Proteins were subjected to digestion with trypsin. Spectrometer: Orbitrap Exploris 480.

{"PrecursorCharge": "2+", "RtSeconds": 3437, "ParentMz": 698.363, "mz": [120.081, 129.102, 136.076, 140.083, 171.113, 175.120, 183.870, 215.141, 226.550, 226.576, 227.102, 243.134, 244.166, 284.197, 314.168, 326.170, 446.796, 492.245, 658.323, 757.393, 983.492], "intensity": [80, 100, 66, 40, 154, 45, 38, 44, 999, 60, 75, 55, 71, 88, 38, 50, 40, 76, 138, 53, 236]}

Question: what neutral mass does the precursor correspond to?
1394.711 Da, obtained as 2 × (m/z − 1.00728).

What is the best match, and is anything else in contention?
{"VALEPEVPADMPK": "firm"}

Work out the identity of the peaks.
mz,ion
244.17,y2
658.32,y6
757.39,y7
983.49,y9
492.25,y9 2+
171.11,b2
284.20,b3
129.10,y1-H2O
326.17,int. PEV

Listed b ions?
b2 and b3.